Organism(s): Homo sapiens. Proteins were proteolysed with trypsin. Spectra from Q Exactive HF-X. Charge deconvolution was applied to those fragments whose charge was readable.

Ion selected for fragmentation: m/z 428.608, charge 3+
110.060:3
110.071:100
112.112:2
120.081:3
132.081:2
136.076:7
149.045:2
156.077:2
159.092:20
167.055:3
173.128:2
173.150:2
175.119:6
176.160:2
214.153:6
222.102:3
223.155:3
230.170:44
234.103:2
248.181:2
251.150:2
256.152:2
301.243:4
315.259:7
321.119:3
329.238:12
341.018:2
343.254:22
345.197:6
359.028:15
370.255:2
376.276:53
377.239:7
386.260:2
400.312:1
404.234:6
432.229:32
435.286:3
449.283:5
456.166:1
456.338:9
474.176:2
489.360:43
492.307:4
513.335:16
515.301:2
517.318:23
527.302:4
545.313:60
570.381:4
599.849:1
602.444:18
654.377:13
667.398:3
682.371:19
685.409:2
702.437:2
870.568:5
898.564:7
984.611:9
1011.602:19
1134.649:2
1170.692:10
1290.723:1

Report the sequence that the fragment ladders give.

Precursor m/z 428.608 at 3+ works out to 1282.802 Da neutral mass.

From the C-terminus, the y series, with water plus one proton (19.018) as its origin:
y1 376.276: +357.258 = K(+229.16)
y2 489.360: +113.084 = L/I
y3 602.444: +113.084 = L/I
From the final y ion to the full peptide (MH+): 681.37 = a gap, not read here

Starting from a proton (1.007), the b series reads from the N-terminus:
b1 345.197: +344.190 = D with the terminal +229.16
b2 432.229: +87.032 = S
b3 545.313: +113.084 = L/I
b4 682.371: +137.058 = H
MH+ minus water minus the last b ion: 583.43 = a gap, not read here

The spectrum is assigned to [TMT6plex]-DSLHLLK[TMT6plex], calculated mass 1282.801 Da. The masses do not tell L from I, so that choice is not read from the ladders.

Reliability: 99%
Peak labels:
110.07,immonium H
223.16,LH-CO internal
230.17,tag ion
251.15,LH internal
345.20,b_1
370.26,y_4²⁺
376.28,y_1
404.23,a_2
432.23,b_2
489.36,y_2
517.32,a_3
527.30,b_3-H2O
545.31,b_3
602.44,y_3
654.38,a_4
682.37,b_4